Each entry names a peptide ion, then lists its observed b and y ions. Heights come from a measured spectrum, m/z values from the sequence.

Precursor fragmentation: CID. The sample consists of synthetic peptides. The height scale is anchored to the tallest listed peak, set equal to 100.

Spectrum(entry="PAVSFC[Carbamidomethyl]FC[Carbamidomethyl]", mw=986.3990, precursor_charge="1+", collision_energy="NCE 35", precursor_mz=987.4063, x=np.array([326.117, 486.148, 502.266, 633.216, 662.297, 720.248, 809.365, 819.316, 890.354]), relInt=np.array([13, 36, 12, 18, 48, 22, 100, 30, 17]), label=["y2", "y3", "b5", "y4", "b6", "y5", "b7", "y6", "y7"])

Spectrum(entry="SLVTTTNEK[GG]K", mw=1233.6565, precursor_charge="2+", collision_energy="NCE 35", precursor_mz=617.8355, x=np.array([201.123, 300.192, 367.196, 389.251, 401.239, 417.719, 468.243, 502.287, 518.293, 544.783, 574.320, 603.335, 632.336, 717.378, 733.384, 834.432, 846.420, 935.479, 1034.548, 1088.558]), relInt=np.array([24, 20, 3, 22, 14, 5, 12, 3, 93, 1, 6, 4, 22, 3, 43, 54, 7, 100, 20, 11]), label=["b2", "b3", "y5++", "y2", "b4", "y6++", "y7++", "b5", "y3", "b9++", "y9++", "b6", "y4", "b7", "y5", "y6", "b8", "y7", "y8", "b9"])

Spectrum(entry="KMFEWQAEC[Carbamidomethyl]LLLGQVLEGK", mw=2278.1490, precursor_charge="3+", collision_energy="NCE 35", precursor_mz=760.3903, x=np.array([333.177, 422.250, 446.261, 461.218, 478.792, 535.334, 536.254, 545.329, 605.755, 615.350, 662.297, 673.388, 679.871, 715.390, 718.839, 722.333, 730.409, 775.381, 779.419, 803.891, 843.493, 850.392, 867.921, 872.459, 917.455, 921.429, 936.980, 956.578, 973.997, 1010.514, 1038.518, 1050.471, 1067.029, 1069.662, 1076.034, 1229.692, 1323.586, 1436.670]), relInt=np.array([27, 2, 11, 1, 2, 2, 5, 7, 3, 4, 10, 14, 4, 5, 31, 13, 88, 22, 2, 13, 31, 3, 9, 2, 29, 5, 1, 9, 100, 1, 67, 2, 12, 2, 3, 2, 2, 2]), label=["y3", "y8++", "y4", "b7++", "y9++", "y10++", "b4", "y5", "b9++", "y11++", "b10++", "y6", "y12++", "y13++", "b11++", "b5", "y7", "b12++", "y14++", "b13++", "y8", "b6", "b14++", "y15++", "b15++", "b7", "y16++", "y9", "b16++", "y17++", "b17++", "b8", "b18++", "y10", "y18++", "y11", "b10", "b11"])

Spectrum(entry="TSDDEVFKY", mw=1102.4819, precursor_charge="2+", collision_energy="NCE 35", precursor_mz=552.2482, x=np.array([182.081, 189.087, 304.114, 310.176, 343.181, 400.695, 419.141, 457.245, 458.208, 461.711, 501.724, 556.313, 647.252, 685.356, 794.320, 800.383, 915.409, 922.415, 1002.441]), relInt=np.array([38, 22, 6, 71, 1, 4, 14, 71, 16, 13, 3, 5, 44, 18, 70, 23, 100, 82, 12]), label=["y1", "b2", "b3", "y2", "y5++", "y6++", "b4", "y3", "y7++", "b8++", "y8++", "y4", "b6", "y5", "b7", "y6", "y7", "b8", "y8"])

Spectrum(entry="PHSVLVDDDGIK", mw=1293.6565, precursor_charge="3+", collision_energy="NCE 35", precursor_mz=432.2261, x=np.array([130.602, 147.113, 211.113, 235.119, 267.655, 317.218, 322.151, 331.653, 374.703, 381.187, 421.219, 437.729, 487.264, 489.730, 518.241, 530.780, 534.303, 547.272, 574.783, 599.309, 633.372, 662.299, 761.368]), relInt=np.array([1, 3, 2, 2, 18, 51, 2, 19, 15, 67, 22, 9, 3, 3, 3, 3, 96, 14, 8, 3, 10, 100, 26]), label=["y2++", "y1", "b4++", "b2", "b5++", "y3", "b3", "y6++", "b7++", "y7++", "b4", "y8++", "y9++", "b9++", "b10++", "y10++", "b5", "y5", "b11++", "y11++", "b6", "y6", "y7"])

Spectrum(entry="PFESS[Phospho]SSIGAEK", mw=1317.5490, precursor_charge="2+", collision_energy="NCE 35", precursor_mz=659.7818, x=np.array([245.128, 276.155, 302.669, 346.185, 347.193, 374.171, 404.214, 429.684, 461.203, 517.298, 537.721, 604.330, 611.255, 628.201, 691.362, 858.360, 945.392, 1043.408, 1074.435, 1172.451, 1221.504]), relInt=np.array([14, 2, 1, 1, 4, 24, 16, 2, 6, 6, 1, 11, 100, 6, 12, 6, 12, 1, 7, 6, 4]), label=["b2", "y2", "y6++", "y7++", "y3", "b3", "y4", "y8++", "b4", "y5", "y10++", "y6", "y11++", "b5", "y7", "y8", "y9", "b10", "y10", "b11", "y11"])

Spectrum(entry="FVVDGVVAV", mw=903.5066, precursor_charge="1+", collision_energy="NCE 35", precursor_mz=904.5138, x=np.array([346.213, 444.282, 461.239, 518.261, 559.309, 617.329, 658.377, 716.398, 787.435]), relInt=np.array([1, 1, 5, 9, 5, 51, 6, 86, 100]), label=["b3", "y5", "b4", "b5", "y6", "b6", "y7", "b7", "b8"])

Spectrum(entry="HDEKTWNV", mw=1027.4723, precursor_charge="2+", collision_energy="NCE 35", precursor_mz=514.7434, x=np.array([232.129, 253.093, 255.619, 382.136, 388.701, 399.182, 418.208, 446.214, 456.204, 611.278, 647.351, 776.394, 797.358, 891.421, 911.401]), relInt=np.array([33, 94, 6, 33, 4, 49, 20, 4, 73, 18, 20, 92, 57, 100, 4]), label=["y2", "b2", "b4++", "b3", "y6++", "b6++", "y3", "y7++", "b7++", "b5", "y5", "y6", "b6", "y7", "b7"])

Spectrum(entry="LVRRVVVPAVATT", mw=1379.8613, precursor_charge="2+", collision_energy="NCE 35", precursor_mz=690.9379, x=np.array([221.113, 362.253, 369.261, 411.787, 460.314, 495.832, 525.362, 545.366, 559.309, 580.885, 584.862, 624.430, 631.409, 634.396, 658.377, 723.499, 822.567, 990.657, 1012.615, 1089.725, 1160.763]), relInt=np.array([1, 3, 6, 12, 10, 54, 7, 72, 33, 100, 7, 4, 76, 10, 9, 10, 33, 6, 10, 4, 4]), label=["y2", "b6++", "b3", "b7++", "b8++", "b9++", "b4", "b10++", "y6", "b11++", "y11++", "b5", "b12++", "y12++", "y7", "b6", "b7", "b9", "y10", "b10", "b11"])

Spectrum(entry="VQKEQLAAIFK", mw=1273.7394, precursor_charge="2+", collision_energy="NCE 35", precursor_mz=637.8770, x=np.array([228.134, 294.181, 356.229, 407.265, 434.748, 478.302, 485.272, 491.290, 524.313, 549.340, 588.343, 613.330, 662.424, 726.414, 790.482, 797.452, 868.489, 919.525, 981.573, 1047.620, 1128.641]), relInt=np.array([14, 17, 4, 8, 1, 13, 15, 1, 100, 15, 15, 4, 10, 6, 23, 9, 7, 56, 20, 61, 8]), label=["b2", "y2", "b3", "y3", "b8++", "y4", "b4", "b9++", "y9++", "y5", "y10++", "b5", "y6", "b6", "y7", "b7", "b8", "y8", "b9", "y9", "b10"])

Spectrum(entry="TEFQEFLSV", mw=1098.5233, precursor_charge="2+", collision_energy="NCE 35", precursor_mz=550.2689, x=np.array([205.118, 231.098, 318.202, 378.166, 465.271, 506.225, 594.313, 635.267, 722.372, 782.336, 869.440, 895.420, 982.452]), relInt=np.array([51, 8, 48, 5, 72, 36, 19, 61, 4, 100, 7, 96, 46]), label=["y2", "b2", "y3", "b3", "y4", "b4", "y5", "b5", "y6", "b6", "y7", "b7", "b8"])